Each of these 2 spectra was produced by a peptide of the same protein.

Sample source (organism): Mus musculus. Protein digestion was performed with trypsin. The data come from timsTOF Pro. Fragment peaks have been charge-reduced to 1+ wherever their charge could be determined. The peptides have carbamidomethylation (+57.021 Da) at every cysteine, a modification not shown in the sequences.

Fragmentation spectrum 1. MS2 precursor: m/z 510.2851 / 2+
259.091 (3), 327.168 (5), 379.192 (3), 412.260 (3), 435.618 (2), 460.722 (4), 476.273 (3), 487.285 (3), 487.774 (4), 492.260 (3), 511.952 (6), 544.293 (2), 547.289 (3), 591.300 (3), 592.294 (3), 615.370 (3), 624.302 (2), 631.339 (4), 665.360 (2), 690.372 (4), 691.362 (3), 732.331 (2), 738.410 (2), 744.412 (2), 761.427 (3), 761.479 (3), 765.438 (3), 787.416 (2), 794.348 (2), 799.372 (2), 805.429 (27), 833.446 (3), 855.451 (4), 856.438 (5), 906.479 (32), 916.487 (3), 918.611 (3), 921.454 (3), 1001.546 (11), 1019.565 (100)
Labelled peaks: {"prec": 1019.565, "y7": 906.479, "y6": 805.429, "b7-17": 856.438, "b7-18": 855.451, "y5": 591.300, "y4": 476.273, "b4": 544.293, "b6": 744.412, "y6-18": 787.416}
Rank 1: LTK[+86.0368]DVTEK - probable

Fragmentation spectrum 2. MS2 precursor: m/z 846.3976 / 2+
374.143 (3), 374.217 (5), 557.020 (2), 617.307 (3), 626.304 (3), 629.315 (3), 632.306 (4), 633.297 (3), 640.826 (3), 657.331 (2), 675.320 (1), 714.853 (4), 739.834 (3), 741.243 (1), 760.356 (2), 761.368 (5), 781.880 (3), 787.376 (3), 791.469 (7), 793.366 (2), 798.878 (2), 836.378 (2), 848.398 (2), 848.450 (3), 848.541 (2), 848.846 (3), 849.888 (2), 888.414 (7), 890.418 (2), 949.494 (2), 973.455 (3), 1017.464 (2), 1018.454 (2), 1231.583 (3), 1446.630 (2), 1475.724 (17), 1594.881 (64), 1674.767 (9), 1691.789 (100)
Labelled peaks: {"prec": 1691.789, "y11": 1475.724, "y7": 888.414, "y3": 374.217, "y5": 632.306, "y9": 1231.583, "y12(2+)": 781.880, "b5-18": 657.331, "y6": 760.356, "b11": 1446.630, "y8": 1017.464}
Rank 1: ESPFK[+86.0368]EQQEEQAR - probable

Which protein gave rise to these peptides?
Laminin subunit beta-1 (Lamb1, P02469).